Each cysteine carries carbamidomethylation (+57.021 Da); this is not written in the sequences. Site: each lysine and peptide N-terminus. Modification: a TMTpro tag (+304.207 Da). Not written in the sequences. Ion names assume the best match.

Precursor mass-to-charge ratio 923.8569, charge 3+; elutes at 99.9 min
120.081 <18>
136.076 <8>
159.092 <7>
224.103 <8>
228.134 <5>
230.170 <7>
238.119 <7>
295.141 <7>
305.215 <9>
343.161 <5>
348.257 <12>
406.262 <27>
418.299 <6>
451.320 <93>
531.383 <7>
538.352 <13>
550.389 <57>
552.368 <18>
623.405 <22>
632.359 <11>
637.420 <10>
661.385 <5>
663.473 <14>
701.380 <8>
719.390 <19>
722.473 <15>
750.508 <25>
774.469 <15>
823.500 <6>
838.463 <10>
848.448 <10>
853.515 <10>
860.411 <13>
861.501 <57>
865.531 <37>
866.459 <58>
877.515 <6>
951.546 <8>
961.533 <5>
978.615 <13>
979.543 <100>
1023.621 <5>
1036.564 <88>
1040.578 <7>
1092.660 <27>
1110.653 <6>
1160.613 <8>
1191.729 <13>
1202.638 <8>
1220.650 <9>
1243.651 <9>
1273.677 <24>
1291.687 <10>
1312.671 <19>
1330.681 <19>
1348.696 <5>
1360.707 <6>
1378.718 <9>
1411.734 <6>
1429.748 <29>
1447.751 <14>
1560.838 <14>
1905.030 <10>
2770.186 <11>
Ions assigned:
451.320	y1
550.389	y2
663.473	y3
750.508	y4
865.531	y5
978.615	y6
1092.660	y7
1191.729	y8
406.262	b1
632.359	b3
719.390	b4
866.459	b5
979.543	b6
1036.564	b7
1220.650	b9
1291.687	b10
1378.718	b11
1905.030	b16
701.380	b4-H2O
848.448	b5-H2O
961.533	b6-H2O
1202.638	b9-H2O
1273.677	b10-H2O
1360.707	b11-H2O
1447.751	b12-H2O
1560.838	b13-H2O
838.463	a5
951.546	a6
228.134	internal NL
343.161	internal NLD
120.081	Imm-F
305.215	intact tag
Sequence: TPESFLGPSASSLVNLDSLVK
Posterior probability: 0.99
Theoretical neutral mass: 2768.5457 Da
Error: +1.1 ppm
Bonds covered: 17 of 20
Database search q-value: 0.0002
Residues the ladder does not order: P2-E3, P8-S9, S12-L13
Probably mixed in: LISVCYFESENDWWVSK (3+, m/z 924.14): b2 531.383, y2 538.352, y3 637.420, y4 823.500, b5 877.515, b6 1040.578

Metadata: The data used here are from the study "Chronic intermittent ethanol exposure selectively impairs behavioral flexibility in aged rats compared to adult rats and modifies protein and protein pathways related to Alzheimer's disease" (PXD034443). The sample analysed here came from Rattus norvegicus. The sample: material: hippocampus; time: aged (70 weeks old at start); tmt mix: ethanol gavage and water gavage rats; fraction: 11. The peptides come from proteins digested with trypsin. The mass spectrometer was Q Exactive HF.